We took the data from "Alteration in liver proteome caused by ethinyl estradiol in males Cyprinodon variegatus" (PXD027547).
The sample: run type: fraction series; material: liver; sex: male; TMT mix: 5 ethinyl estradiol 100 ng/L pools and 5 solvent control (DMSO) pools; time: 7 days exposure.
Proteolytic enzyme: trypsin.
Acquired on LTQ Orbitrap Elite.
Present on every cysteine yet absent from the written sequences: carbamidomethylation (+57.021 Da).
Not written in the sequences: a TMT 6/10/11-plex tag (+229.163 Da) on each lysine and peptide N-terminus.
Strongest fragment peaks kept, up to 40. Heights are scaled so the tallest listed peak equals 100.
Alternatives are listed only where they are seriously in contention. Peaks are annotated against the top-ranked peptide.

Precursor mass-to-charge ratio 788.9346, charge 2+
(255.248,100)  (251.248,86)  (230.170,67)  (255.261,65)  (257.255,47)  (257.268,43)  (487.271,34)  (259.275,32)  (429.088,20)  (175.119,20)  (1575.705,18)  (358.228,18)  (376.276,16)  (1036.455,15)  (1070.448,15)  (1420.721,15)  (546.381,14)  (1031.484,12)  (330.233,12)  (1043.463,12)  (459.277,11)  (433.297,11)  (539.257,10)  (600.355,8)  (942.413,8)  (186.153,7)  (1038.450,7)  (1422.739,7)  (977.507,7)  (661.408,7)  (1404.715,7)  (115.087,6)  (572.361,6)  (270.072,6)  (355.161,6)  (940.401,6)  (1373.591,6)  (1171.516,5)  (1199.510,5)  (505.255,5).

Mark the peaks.
- 376.276: y1
- 433.297: y2
- 546.381: y3
- 661.408: y4
- 977.507: y7
- 358.228: b1
- 487.271: b2
- 600.355: b3
- 1031.484: b7
- 330.233: a1
- 459.277: a2
- 572.361: a3
- 230.170: intact tag

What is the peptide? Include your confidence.
1. QEISNDDLGK, 99%